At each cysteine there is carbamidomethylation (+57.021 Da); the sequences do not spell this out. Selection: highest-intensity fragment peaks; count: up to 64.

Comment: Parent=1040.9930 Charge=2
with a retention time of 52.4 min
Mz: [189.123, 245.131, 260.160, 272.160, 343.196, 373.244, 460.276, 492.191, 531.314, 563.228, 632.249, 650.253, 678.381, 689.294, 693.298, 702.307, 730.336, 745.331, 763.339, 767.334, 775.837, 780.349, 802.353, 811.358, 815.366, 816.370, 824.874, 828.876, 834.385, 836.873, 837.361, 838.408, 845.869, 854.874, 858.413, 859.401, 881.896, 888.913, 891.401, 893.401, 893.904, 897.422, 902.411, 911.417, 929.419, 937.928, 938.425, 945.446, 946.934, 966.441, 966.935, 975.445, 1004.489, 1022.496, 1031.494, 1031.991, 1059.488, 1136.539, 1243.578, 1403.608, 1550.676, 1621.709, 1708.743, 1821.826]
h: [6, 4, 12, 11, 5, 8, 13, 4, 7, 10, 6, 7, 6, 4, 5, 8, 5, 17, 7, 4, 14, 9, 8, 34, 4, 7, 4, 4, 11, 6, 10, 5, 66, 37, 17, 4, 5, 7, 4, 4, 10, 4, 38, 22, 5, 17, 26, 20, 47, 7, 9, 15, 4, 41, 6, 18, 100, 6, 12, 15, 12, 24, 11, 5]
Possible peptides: {"MLDDNRLSNPSCFASLAGL": 0.99}
Modified residues: only the fixed ones | Mass error: -0.2 ppm | Intensity explained: 86% | Bond coverage: 13 of 18 | Stretches of unproven order: M1-L2, D3-R6, P10-S11
Ions assigned:
| m/z | ion |
|---|---|
| 189.123 | y(2) |
| 260.160 | y(3) |
| 373.244 | y(4) |
| 460.276 | y(5) |
| 531.314 | y(6) |
| 678.381 | y(7) |
| 838.408 | y(8) |
| 1022.496 | y(10) |
| 1136.539 | y(11) |
| 245.131 | b(2) |
| 745.331 | b(6) |
| 858.413 | b(7) |
| 945.446 | b(8) |
| 1059.488 | b(9) |
| 1243.578 | b(11) |
| 1403.608 | b(12) |
| 702.307 | b(12) 2+ |
| 1550.676 | b(13) |
| 775.837 | b(13) 2+ |
| 1621.709 | b(14) |
| 811.358 | b(14) 2+ |
| 1708.743 | b(15) |
| 854.874 | b(15) 2+ |
| 1821.826 | b(16) |
| 911.417 | b(16) 2+ |
| 946.934 | b(17) 2+ |
| 975.445 | b(18) 2+ |
| 1004.489 | y(10)-H2O |
| 693.298 | b(12)-H2O 2+ |
| 767.334 | b(13)-NH3 2+ |
| 802.353 | b(14)-H2O 2+ |
| 845.869 | b(15)-H2O 2+ |
| 902.411 | b(16)-H2O 2+ |
| 937.928 | b(17)-H2O 2+ |
| 938.425 | b(17)-NH3 2+ |
| 966.441 | b(18)-H2O 2+ |
| 966.935 | b(18)-NH3 2+ |
| 1031.494 | a(9) |
| 1031.991 | precursor-H2O 2+ |
| 272.160 | int ASL |
| 343.196 | int ASLA |
| 492.191 | int PSCF |
| 563.228 | int PSCFA |

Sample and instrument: Experimental condition: run type: standard. The experiment used HCD for fragmentation. No biological sample was used; the peptides were synthesised.